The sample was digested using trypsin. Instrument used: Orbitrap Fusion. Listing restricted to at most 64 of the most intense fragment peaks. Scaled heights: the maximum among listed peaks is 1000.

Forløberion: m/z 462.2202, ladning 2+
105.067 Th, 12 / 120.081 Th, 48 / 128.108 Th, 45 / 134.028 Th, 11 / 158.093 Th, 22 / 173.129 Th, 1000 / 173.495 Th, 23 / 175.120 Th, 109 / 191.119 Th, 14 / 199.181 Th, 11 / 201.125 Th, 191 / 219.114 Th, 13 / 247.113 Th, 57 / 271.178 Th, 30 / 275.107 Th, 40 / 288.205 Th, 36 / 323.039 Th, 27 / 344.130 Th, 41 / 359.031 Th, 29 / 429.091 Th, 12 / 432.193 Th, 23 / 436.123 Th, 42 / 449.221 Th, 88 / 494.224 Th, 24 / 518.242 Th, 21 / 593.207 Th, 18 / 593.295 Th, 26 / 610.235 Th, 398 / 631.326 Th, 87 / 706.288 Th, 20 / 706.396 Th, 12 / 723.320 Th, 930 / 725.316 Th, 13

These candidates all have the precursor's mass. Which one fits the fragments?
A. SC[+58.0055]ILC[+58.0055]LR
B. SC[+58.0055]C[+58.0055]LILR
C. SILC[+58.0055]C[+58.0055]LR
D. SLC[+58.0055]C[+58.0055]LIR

Answer: C
Matching the b and y ions to the spectrum gives 3 for A, 2 for B, 6 for C and 4 for D.

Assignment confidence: 95%
Peak labels:
* 158.09 = y1-17
* 173.13 = a2
* 175.12 = y1
* 201.13 = b2
* 247.11 = int. LC[+58.0055]-28
* 271.18 = y2-17
* 275.11 = int. LC[+58.0055]
* 288.21 = y2
* 323.04 = int. C[+58.0055]C[+58.0055]
* 432.19 = y3-17
* 436.12 = int. LC[+58.0055]C[+58.0055]
* 449.22 = y3
* 593.21 = y4-17
* 610.24 = y4
* 706.29 = y5-17
* 723.32 = y5